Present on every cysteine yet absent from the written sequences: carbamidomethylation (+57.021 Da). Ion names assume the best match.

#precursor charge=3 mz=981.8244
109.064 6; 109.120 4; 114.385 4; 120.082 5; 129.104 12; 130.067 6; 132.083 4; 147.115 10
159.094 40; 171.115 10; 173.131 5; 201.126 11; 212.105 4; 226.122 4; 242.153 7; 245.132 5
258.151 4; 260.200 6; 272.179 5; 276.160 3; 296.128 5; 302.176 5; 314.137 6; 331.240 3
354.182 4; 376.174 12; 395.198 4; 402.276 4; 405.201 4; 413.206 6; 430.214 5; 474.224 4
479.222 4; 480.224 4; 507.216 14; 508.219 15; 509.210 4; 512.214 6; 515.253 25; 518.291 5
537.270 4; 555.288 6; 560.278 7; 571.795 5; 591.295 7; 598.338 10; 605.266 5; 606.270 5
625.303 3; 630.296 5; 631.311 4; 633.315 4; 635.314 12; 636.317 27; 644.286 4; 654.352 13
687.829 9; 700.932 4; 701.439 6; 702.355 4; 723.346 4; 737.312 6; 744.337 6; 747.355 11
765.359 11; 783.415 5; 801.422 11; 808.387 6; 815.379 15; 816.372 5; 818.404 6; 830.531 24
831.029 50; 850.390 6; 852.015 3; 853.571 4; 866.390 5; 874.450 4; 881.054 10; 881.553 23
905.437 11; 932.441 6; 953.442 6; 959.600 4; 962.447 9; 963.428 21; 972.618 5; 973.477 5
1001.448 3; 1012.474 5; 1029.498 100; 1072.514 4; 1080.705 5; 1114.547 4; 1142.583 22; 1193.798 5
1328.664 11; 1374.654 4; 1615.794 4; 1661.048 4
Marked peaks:
- y1, 147.115
- y2, 276.160
- y3, 405.201
- y4, 518.291
- y5, 633.315
- y6, 747.355
- y7, 818.404
- y8, 932.441
- y9, 1029.498
- y9^2, 515.253
- y10, 1142.583
- y10^2, 571.795
- y11, 1328.664
- b2, 171.115
- b3, 242.153
- b6, 555.288
- b7, 654.352
- b8, 801.422
- b16, 1615.794
- y1-H2O, 129.104
- y2-H2O, 258.151
- y2-NH3^2, 130.067
- y9-NH3, 1012.474
- b6-H2O, 537.270
- b8-H2O, 783.415
- int. PDT-H2O, 296.128
- int. PDT, 314.137
- int. PDTV, 413.206
- int. PFGQ, 430.214
- int. PNAND, 512.214
- int. PDTVF, 560.278
- int. PNANDI, 625.303
- int. PFGQAE, 630.296
- imm. F, 120.082
- imm. W, 159.094
Peptide: VAAPDTVFPFGQAENAWLPNANDIEEK (0.99)
Modified residues: none
Precursor mass error: +14.5 ppm
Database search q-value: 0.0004
Protein: Alpha-ketoacid dehydrogenase subunit beta (RAK27_16745, A0AAW9KDU2)
Protein positions: 292-318
Protein's organism: Carnobacterium maltaromaticum
Observed mass: 2942.451 Da
Order not shown by the fragments: V1-A2, P4-T6, P9-A16

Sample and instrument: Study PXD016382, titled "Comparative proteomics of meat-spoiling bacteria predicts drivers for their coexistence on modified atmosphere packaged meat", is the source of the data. Proteins were proteolysed with trypsin. Setup: Q Exactive HF-X, HCD.